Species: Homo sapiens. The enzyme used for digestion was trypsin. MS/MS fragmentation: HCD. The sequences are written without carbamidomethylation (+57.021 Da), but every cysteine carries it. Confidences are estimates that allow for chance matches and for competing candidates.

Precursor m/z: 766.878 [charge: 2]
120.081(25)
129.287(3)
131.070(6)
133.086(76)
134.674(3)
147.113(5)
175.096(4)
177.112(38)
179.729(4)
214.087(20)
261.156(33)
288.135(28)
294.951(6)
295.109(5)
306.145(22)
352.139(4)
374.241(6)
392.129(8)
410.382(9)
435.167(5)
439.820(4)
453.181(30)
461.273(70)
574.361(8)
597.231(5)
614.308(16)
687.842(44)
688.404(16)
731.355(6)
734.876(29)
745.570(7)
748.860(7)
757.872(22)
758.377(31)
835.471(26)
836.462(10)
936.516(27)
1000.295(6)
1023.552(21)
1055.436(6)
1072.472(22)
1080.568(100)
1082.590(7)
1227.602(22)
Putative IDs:
* ASFM[+15.9949]GSTFNISLNK - 99%
Modified residues: oxidation on M4
Share of listed intensity explained: 73%
Stretches of unproven order: none
Marked peaks:
F immonium 120.081
y1+ 147.113
y2+ 261.156
b3-H2O+ 288.135
int(FM[+15.9949]) 295.109
b3+ 306.145
y3+ 374.241
b4-H2O+ 435.167
b4+ 453.181
y4+ 461.273
y5+ 574.361
b6+ 597.231
y11++ 614.308
y12++ 687.842
y6+ 688.404
y13++ 731.355
precursor-CH4SO++ 734.876
precursor-H2O++ 757.872
precursor-H2O++ 13C 758.377
y7+ 835.471
y8+ 936.516
y9+ 1023.552
b10+ 1072.472
y10+ 1080.568
y11+ 1227.602